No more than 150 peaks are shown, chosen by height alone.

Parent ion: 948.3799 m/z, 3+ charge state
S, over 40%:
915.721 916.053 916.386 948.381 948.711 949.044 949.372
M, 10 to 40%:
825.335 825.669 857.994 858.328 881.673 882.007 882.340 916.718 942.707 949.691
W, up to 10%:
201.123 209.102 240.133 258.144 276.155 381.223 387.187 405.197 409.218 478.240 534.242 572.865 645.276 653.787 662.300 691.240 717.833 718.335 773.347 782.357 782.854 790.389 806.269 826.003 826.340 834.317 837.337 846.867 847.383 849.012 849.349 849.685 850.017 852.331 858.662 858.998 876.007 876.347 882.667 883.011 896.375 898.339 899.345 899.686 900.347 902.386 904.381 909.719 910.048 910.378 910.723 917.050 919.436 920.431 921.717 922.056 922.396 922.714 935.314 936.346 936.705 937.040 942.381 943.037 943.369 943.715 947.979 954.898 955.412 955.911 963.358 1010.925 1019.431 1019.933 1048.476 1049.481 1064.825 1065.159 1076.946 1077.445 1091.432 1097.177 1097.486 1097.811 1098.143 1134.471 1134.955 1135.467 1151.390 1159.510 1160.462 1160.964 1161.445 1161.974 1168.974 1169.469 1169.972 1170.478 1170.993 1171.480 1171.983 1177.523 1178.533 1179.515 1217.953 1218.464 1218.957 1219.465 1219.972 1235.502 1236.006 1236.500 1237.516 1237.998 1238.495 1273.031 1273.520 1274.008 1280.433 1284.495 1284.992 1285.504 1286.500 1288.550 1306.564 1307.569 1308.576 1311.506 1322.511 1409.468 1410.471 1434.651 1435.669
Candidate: SLAHS(ph)DDESEEEKEEEEKQEEEK
Confidence in the match: very high, 98%
Also possible: none
Molecular formula: C110H172N29O57P | Calculated mass: 2842.1189 Da | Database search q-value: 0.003 | Measured neutral mass: 2842.118 Da
Annotated peaks:
ion	m/z
b_2+	201.12
int AH	209.10
y_2-H2O+	258.14
y_2+	276.16
a_4+	381.22
y_3-H2O+	387.19
y_3+	405.20
b_4+	409.22
b_5-H3PO4+	478.24
y_4+	534.24
y_5-NH3+	645.28
y_10++	653.79
y_5+	662.30
b_6+	691.24
y_11++	717.83
y_11++ M+1	718.34
y_12-H2O++	773.35
y_12++	782.36
y_12++ M+1	782.85
y_6+	790.39
b_7+	806.27
b_8-H3PO4+	837.34
y_13++	846.87
y_20+++	857.99
y_20+++ M+1	858.33
y_20+++ M+2	858.66
y_20+++ M+3	859.00
y_21+++	881.67
y_21+++ M+1	882.01
y_21+++ M+2	882.34
b_15++	898.34
y_14-H2O++	902.39
parent-H3PO4+++	915.72
parent-H3PO4+++ M+1	916.05
parent-H3PO4+++ M+2	916.39
parent-H3PO4+++ M+3	916.72
y_7+	919.44
b_8+	935.31
parent-H2O+++	942.38
parent+++	948.38
parent+++ M+1	948.71
parent+++ M+2	949.04
parent+++ M+3	949.37
y_15++	954.90
y_16++	1019.43
y_16++ M+1	1019.93
y_8+	1048.48
y_8+ M+1	1049.48
y_17++	1076.95
y_17++ M+1	1077.45
b_18++	1091.43
y_18++	1134.47
b_10+	1151.39
y_9-H2O+	1159.51
y_19-H3PO4++	1168.97
y_19-H3PO4++ M+1	1169.47
y_19-H3PO4++ M+2	1169.97
y_19-H3PO4++ M+3	1170.48
y_9+	1177.52
y_9+ M+1	1178.53
y_19++	1217.95
y_19++ M+1	1218.46
y_19++ M+2	1218.96
y_19++ M+3	1219.47
b_21-H3PO4++	1235.50
b_21-H3PO4++ M+1	1236.01
b_21-H3PO4++ M+2	1236.50
y_20-H3PO4++	1237.52
y_21-H3PO4++	1273.03
b_11+	1280.43
b_21++	1284.50
b_21++ M+1	1284.99
b_21++ M+2	1285.50
y_10-H2O+	1288.55
y_10+	1306.56
y_10+ M+1	1307.57
y_10+ M+2	1308.58
b_12-H3PO4+	1311.51
b_12+	1409.47
b_12+ M+1	1410.47
y_11+	1434.65

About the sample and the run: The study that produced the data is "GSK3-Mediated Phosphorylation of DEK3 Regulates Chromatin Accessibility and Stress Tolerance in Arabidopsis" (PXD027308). Sampled organism(s): Arabidopsis thaliana. The sample: material: seedling nuclei; time: 10 days old; genotype: DEK3-GFP wild type; treatment: GFP immunoprecipitation; extract: anti-GFP pull-down of cross-linked nuclear extract. The protein sample was treated with trypsin for digestion. MS2 spectra: HCD, acquired on Q Exactive.